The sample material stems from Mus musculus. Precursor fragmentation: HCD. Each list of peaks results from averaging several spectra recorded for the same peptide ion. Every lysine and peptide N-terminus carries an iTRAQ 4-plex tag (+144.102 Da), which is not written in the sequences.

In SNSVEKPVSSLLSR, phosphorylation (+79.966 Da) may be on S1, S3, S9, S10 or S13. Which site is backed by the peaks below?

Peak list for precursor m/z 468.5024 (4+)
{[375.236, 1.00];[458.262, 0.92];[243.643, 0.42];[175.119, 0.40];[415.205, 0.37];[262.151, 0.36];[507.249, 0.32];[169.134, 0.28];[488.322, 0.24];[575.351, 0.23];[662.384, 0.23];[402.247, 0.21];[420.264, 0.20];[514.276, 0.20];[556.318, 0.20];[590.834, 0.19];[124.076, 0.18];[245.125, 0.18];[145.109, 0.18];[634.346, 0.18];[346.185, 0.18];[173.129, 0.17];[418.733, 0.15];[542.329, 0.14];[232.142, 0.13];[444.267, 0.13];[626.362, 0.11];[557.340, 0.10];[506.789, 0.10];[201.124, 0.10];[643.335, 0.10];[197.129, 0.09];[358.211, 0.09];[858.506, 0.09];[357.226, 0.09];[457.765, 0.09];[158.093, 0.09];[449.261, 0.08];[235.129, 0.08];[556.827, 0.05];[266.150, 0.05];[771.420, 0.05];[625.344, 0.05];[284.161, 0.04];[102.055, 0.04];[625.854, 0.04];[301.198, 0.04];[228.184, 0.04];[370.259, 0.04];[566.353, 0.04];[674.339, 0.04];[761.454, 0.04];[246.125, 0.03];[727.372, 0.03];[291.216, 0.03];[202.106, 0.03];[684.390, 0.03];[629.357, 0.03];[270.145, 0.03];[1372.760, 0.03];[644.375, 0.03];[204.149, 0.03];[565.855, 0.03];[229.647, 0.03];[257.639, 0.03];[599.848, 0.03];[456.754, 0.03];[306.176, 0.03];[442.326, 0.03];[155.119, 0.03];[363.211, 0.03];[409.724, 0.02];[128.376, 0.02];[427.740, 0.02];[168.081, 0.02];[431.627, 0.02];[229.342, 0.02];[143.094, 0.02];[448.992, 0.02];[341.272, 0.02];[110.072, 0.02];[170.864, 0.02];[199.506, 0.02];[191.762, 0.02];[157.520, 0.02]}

Site = S3; peptide = SNS[+79.9663]VEKPVSSLLSR. On the basis of b1 at 232.142 and b2 at 346.185, the site that fits is S3, not S1. The observation of b6²⁺ at 507.249, y6 at 662.384 and y8 at 858.506 is consistent with S3 and inconsistent with S9. The ion evidence from b6²⁺ at 507.249, y5 at 575.351 and y6 at 662.384 matches a modified S3 and not a modification on S10.

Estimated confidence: 99%
Fragment annotation: 102.06 imm E, 145.11 intact tag, 158.09 y1-NH3, 169.13 internal PV-CO, 173.13 internal SL-CO, 175.12 y1, 197.13 internal PV, 201.12 internal SL, 204.15 a1, 232.14 b1, 245.13 y2-NH3, 246.13 y2-NH3 iso1, 262.15 y2, 266.15 internal PVS-H2O, 284.16 internal PVS, 346.19 b2, 357.23 y3-H2O, 358.21 y3-NH3, 370.26 internal KP, 375.24 y3, 402.25 internal EK, 415.21 b3-H3PO4, 458.26 b6-H3PO4²⁺, 488.32 y4, 506.79 b7-H3PO4²⁺, 507.25 b6²⁺, 514.28 b4-H3PO4, 556.32 b8-H3PO4²⁺, 556.83 b8-H3PO4²⁺ iso1, 557.34 y5-H2O, 565.86 y9²⁺, 566.35 y9²⁺ iso1, 575.35 y5, 644.38 y6-H2O, 662.38 y6, 761.45 y7, 858.51 y8